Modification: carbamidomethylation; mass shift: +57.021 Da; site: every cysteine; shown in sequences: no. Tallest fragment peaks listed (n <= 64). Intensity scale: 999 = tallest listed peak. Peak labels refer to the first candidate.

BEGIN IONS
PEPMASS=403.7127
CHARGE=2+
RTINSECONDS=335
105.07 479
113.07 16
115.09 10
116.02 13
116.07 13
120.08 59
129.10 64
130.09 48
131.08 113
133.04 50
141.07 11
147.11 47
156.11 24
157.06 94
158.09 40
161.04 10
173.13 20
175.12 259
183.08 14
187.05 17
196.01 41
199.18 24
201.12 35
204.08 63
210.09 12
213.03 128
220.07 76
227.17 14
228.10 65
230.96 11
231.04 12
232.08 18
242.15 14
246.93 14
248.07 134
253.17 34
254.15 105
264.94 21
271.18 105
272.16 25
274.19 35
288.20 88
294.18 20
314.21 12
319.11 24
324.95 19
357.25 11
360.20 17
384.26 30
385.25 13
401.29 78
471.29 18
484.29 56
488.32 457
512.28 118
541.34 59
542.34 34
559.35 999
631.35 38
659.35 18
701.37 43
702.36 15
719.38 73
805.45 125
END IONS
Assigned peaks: {"175.12": "y1 +R", "288.20": "y2 +L", "401.29": "y3 +L", "488.32": "y4 +S", "559.35": "y5 +A", "719.38": "y6 +C", "360.20": "y6++", "248.07": "b2 +SC", "319.11": "b3 +A", "158.09": "y1-NH3", "271.18": "y2-NH3", "384.26": "y3-NH3", "471.29": "y4-NH3", "541.34": "y5-H2O", "701.37": "y6-H2O", "702.36": "y6-NH3", "220.07": "a2", "173.13": "internal-SL-CO", "199.18": "internal-LL-CO", "201.12": "internal-SL", "204.08": "internal-CA-CO", "227.17": "internal-LL", "232.08": "internal-CA", "314.21": "internal-SLL", "385.25": "internal-ASLL", "133.04": "imm(C(cam))"}
Candidate: SCASLLR
How sure: 99%
Modifications: only the fixed ones
Monoisotopic mass: 805.4116 Da
Mass error: -1.0 ppm
Explained intensity: 58%
Backbone bonds with an ion: 6 of 6
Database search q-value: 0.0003
Measured neutral mass: 805.411 Da
Residues the ladder does not order: none

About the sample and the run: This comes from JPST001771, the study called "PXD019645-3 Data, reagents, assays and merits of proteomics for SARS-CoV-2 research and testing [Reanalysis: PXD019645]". Sample conditions: material: cells. Digestion was done with trypsin. The mass spectrometer was Orbitrap Fusion Lumos.